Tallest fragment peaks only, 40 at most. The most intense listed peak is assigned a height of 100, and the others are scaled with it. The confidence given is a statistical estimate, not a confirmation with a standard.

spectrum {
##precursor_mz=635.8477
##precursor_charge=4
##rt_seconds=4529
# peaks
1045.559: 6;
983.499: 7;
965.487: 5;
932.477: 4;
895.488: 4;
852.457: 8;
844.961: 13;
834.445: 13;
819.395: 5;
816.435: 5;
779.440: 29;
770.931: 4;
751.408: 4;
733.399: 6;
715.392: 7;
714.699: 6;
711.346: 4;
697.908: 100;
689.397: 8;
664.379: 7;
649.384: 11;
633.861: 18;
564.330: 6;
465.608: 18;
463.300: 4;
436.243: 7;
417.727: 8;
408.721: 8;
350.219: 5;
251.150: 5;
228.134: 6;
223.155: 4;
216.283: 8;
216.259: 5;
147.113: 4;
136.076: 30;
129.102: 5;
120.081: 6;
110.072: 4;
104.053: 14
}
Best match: HIVLSGGSTMYPGLPSRLERELK
Confidence: very high
Other candidates: none
Mods: none
Share of listed intensity explained: 78%
Protein match: Actin-related protein 2 (Actr2, P61161)
Taxon: Mus musculus
Order not fixed by the main ion series: H1-I2, S5-G7, G13-L14, P15-L22
Assignments:
- 697.908: y12^2
- 136.076: Y immonium
- 779.440: y13^2
- 465.608: y12^3
- 104.053: M immonium
- 834.445: b9-H2O
- 844.961: y14^2
- 649.384: y11^2
- 852.457: b9
- 689.397: y12-NH3^2
- 417.727: b9-H2O^2
- 664.379: b7
- 983.499: b10
- 733.399: b8-H2O
- 564.330: y9^2
- 965.487: b10-H2O
- 251.150: b2
- 350.219: b3
- 129.102: y1-H2O
- 110.072: H immonium
- 770.931: y13-NH3^2
- 223.155: a2
- 147.113: y1
- 463.300: b4
- 895.488: y15^2
- 751.408: b8

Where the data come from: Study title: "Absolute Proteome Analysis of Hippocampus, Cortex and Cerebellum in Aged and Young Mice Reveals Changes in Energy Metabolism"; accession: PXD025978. Species sampled: Mus musculus. Sample conditions: strain: C57BL/10J; extract: SDS lysate, MED FASP LysC and trypsin digest. Enzyme used for proteolysis: trypsin. Acquired on Q Exactive HF with HCD.